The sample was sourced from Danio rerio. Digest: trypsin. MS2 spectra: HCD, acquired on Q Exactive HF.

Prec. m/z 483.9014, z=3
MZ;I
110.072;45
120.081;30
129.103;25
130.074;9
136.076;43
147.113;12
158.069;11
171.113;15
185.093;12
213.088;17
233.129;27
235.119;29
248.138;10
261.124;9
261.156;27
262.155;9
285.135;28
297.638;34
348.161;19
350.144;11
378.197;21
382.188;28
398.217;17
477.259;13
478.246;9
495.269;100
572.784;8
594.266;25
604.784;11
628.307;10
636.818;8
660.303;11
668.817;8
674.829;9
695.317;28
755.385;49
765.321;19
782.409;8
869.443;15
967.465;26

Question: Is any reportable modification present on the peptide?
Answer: No, none to report.

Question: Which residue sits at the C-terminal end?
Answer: It is lysine (K).

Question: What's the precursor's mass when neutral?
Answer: It comes to 1448.682 Da, via (m/z − 1.00728) × 3.

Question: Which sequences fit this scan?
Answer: TPFHPDPYPHNK (0.99)

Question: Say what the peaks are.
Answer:
  110.072 imm(H)
  120.081 imm(F)
  129.103 y1-H2O
  136.076 imm(Y)
  147.113 y1
  171.113 a2
  185.093 PD-CO internal
  213.088 PD internal
  233.129 PY-CO internal
  235.119 HP internal
  248.138 y4^2
  261.124 PY internal
  261.156 y2
  285.135 FH internal
  348.161 b6^2
  350.144 HPD internal
  378.197 y6^2
  382.188 PFH internal
  398.217 y3
  477.259 y4-H2O
  478.246 y4-NH3
  495.269 y4
  594.266 PFHPD internal
  674.829 y11^2
  695.317 b6
  755.385 y6
  967.465 y8